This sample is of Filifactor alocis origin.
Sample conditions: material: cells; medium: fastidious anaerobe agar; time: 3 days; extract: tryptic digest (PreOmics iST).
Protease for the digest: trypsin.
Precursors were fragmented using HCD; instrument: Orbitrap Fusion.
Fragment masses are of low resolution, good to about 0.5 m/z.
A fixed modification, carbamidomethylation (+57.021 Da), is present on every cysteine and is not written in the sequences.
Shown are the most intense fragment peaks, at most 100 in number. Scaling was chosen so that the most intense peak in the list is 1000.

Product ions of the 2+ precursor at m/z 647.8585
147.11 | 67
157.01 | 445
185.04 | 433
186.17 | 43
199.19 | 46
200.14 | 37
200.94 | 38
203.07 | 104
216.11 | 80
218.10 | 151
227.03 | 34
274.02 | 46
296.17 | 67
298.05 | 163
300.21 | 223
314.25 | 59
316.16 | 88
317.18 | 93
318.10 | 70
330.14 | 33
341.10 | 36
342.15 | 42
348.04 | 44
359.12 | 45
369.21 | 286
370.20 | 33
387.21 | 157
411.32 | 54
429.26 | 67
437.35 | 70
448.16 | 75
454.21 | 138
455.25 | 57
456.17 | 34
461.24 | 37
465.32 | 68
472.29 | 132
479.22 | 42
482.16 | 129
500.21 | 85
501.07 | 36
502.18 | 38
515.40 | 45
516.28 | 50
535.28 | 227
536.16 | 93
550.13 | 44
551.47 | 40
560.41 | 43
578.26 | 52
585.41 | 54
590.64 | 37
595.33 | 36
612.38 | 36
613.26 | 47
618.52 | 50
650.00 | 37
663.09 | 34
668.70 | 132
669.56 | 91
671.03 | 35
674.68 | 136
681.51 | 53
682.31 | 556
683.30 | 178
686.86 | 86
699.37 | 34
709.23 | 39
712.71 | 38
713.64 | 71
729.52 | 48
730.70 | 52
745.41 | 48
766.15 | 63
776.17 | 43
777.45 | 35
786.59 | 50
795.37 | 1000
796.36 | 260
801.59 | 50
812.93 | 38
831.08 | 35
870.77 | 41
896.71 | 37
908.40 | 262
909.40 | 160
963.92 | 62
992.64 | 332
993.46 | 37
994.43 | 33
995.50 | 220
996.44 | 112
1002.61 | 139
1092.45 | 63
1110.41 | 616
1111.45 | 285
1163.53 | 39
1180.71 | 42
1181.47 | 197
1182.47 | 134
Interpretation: LADSILFSMVAK
How sure: almost certain
Other possibilities: none found
Modifications: none
Elemental formula: C59H99N13O17S
Precursor error: +1.7 ppm
Explained intensity: 63%
Annotated peaks: y(7) = 795.37, y(10) = 1110.41, y(6) = 682.31, a(2) = 157.01, b(2) = 185.04, b(4)-H2O = 369.21, y(10) isotope = 1111.45, y(8) = 908.40, y(7) isotope = 796.36, y(5) = 535.28, b(3) or y(3)-NH3 = 300.21, y(9) = 995.50, y(11) = 1181.47, y(6) isotope = 683.30, y(8) isotope = 909.40, b(4) = 387.21, y(2) = 218.10, y(11) isotope = 1182.47, a(5) = 472.29, b(5)-H2O = 482.16, y(9) isotope = 996.44, y(3) = 317.18, y(5) isotope = 536.16, b(5) = 500.21, y(4) = 448.16, y(1) = 147.11, y(10)-H2O = 1092.45, b(6) = 613.26, a(4) = 359.12, y(11)-H2O = 1163.53, b(5) isotope = 501.07, b(6)-H2O = 595.33, y(7)-H2O = 777.45, b(4)-H2O isotope = 370.20